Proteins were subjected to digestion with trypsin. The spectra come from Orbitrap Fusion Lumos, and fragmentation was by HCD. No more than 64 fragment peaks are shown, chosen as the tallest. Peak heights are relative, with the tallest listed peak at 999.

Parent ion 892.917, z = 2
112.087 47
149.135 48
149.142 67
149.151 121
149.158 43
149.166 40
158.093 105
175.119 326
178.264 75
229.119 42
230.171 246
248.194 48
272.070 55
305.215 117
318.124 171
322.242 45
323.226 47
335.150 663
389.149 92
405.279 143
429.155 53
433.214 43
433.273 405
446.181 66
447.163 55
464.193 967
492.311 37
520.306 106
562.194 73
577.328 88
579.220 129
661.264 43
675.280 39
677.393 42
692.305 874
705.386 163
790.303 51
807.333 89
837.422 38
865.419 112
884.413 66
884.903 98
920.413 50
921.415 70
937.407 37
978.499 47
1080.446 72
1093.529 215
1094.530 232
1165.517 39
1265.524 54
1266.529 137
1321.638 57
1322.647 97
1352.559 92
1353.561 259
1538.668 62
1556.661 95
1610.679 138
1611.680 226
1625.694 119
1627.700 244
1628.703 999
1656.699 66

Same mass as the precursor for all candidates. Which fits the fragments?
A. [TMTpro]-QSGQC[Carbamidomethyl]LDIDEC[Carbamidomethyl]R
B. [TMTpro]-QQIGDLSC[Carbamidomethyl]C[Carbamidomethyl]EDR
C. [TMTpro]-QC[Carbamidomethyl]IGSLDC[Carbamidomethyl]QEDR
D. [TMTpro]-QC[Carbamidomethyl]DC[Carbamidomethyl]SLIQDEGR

Answer A: [TMTpro]-QSGQC[Carbamidomethyl]LDIDEC[Carbamidomethyl]R.

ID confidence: high, 99%
Annotation: 112.087 Imm-R-NH3, 158.093 y1-NH3, 175.119 y1, 229.119 int(LD), 305.215 tag ion, 318.124 y2-NH3, 335.150 y2, 389.149 int(C[Carbamidomethyl]LD), 405.279 a1, 433.273 b1, 446.181 y3-H2O, 447.163 y3-NH3, 464.193 y3, 492.311 a2, 520.306 b2, 562.194 y4-NH3, 577.328 b3, 579.220 y4, 675.280 y5-NH3, 677.393 a4, 692.305 y5, 705.386 b4, 790.303 y6-NH3, 807.333 y6, 837.422 a5, 865.419 b5, 920.413 y7, 978.499 b6, 1080.446 y8, 1093.529 b7, 1094.530 b7 isotope, 1265.524 y10, 1321.638 b9, 1352.559 y11